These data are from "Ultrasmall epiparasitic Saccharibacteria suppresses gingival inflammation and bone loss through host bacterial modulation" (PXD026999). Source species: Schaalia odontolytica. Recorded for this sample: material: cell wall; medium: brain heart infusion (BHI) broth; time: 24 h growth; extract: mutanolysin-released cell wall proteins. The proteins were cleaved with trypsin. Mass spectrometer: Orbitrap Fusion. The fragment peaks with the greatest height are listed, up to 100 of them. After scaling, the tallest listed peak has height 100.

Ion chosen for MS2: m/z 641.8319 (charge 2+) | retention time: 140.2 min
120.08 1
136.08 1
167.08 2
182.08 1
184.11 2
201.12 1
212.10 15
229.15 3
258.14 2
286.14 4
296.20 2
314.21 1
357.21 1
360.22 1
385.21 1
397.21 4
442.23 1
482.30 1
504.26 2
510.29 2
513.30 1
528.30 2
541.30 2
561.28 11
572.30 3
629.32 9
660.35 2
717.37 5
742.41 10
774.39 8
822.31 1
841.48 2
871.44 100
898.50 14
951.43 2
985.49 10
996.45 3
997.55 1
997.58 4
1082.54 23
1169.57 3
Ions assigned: 504.26 y4+ | 561.28 y5+ +G | 660.35 y6+ +V | 717.37 y7+ +G | 774.39 y8+ +G | 871.44 y9+ +P | 985.49 y10+ +N | 1082.54 y11+ +P | 1169.57 y12+ +S | 201.12 b2+ +LS | 184.11 int. PN-CO | 212.10 int. PN
Leading candidate: LSPNPGGVGPMTR
Match probability: 99%
PTMs: none | Formula: C54H91N17O17S | Theoretical neutral mass: 1281.6500 Da | Precursor mass error: -0.6 ppm | Bond coverage: 9 of 12 | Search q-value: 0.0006 | From protein: Bifunctional protein FolD (folD, A0A2X0VDM4) | Residues: 270-282 | Measured neutral mass: 1281.649 Da | Residues the ladder does not order: P10-R13